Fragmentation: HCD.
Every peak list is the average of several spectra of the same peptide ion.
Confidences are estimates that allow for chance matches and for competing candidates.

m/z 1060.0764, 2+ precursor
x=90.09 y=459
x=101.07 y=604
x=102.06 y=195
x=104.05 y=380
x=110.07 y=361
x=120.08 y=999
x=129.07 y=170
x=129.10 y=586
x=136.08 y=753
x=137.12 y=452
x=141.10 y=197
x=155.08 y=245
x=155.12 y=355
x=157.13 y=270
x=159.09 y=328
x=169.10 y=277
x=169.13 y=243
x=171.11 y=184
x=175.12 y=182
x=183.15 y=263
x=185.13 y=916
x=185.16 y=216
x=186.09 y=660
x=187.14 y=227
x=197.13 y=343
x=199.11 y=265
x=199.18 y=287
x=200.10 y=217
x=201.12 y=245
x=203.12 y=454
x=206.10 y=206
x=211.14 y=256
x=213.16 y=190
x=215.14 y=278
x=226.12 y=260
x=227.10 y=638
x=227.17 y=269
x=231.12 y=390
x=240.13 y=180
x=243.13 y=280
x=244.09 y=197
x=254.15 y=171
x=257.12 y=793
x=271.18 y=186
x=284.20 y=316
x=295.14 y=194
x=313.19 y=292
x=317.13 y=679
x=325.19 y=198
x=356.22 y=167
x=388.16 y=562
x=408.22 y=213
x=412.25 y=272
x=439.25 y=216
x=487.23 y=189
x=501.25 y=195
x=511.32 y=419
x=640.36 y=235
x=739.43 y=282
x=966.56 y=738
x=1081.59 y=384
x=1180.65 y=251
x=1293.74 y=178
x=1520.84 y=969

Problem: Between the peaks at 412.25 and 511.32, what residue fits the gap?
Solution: The gap equals 99.07 and corresponds to valine (V), which has a residue mass of 99.07.

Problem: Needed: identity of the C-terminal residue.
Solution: That is arginine (R).

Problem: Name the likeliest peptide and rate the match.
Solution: VMGQALPELVDQVVEVVQR(+10)
Confidence: secure
Competing matches: nothing close

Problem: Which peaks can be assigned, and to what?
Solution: imm(Q) 101.07, imm(E) 102.06, imm(M) 104.05, y1 185.13, a2 203.12, b2 231.12, int. GQA 257.12, y2 313.19, int. MGQ 317.13, int. MGQA 388.16, y3 412.25, int. PELV 439.25, b5 487.23, y4 511.32, y5 640.36, y6 739.43, y8 966.56, y9 1081.59, y10 1180.65, y11 1293.74

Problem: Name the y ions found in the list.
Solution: y1, y2, y3, y4, y5, y6, y8, y9, y10 and y11.

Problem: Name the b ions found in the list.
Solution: b2 and b5.

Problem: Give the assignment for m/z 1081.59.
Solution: The identity of the m/z 1081.59 peak is y9: the last 9 residues (DQVVEVVQR), charge 1+.